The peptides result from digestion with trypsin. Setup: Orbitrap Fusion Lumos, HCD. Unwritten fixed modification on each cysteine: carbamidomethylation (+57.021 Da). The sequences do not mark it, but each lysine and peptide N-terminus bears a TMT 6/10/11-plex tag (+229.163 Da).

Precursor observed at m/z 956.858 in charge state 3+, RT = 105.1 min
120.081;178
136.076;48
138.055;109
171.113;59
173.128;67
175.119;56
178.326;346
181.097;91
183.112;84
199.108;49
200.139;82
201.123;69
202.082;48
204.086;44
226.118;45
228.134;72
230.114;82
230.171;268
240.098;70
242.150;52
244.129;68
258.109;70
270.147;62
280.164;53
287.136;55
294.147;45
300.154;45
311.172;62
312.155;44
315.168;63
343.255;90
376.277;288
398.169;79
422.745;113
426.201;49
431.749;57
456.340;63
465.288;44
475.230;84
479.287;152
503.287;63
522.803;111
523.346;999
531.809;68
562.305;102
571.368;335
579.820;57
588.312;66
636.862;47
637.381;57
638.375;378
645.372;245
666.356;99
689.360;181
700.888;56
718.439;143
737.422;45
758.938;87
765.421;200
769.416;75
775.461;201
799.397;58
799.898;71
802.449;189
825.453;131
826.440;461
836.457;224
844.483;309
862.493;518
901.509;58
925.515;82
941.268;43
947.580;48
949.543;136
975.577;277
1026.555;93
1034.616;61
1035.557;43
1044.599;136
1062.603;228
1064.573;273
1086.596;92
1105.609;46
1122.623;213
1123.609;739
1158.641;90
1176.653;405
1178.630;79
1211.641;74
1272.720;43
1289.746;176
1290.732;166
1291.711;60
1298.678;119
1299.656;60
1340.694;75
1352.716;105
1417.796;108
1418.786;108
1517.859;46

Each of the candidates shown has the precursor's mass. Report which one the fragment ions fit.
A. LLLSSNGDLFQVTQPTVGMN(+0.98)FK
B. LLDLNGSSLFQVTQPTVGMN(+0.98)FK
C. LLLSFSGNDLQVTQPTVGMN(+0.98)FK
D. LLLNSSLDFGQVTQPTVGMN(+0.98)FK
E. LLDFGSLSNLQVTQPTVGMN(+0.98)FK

E
Series b and y, matched ions: 14 for A, 15 for B, 16 for C, 14 for D and 21 for E.

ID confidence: 99%
Peak assignments:
mz,ion
376.277,y1
523.346,y2
638.375,y3
769.416,y4
826.440,y5
925.515,y6
1026.555,y7
1123.609,y8
562.305,y8^2+
1352.716,y10
343.255,b1
456.340,b2
571.368,b3
718.439,b4
775.461,b5
862.493,b6
975.577,b7
1062.603,b8
1176.653,b9
1289.746,b10
1417.796,b11
844.483,b6-H2O
1044.599,b8-H2O
1158.641,b9-H2O
1272.720,b10-NH3
947.580,a7
1034.616,a8
171.113,PT-CO internal
173.128,SL-CO internal
181.097,PT-H2O internal
183.112,SL-H2O internal
199.108,PT internal
200.139,NL-CO internal
201.123,SL internal
202.082,SN internal
226.118,QP internal
228.134,NL internal
230.114,TQ internal
242.150,LQ internal
315.168,LSN internal
120.081,F immonium
230.171,cleaved tag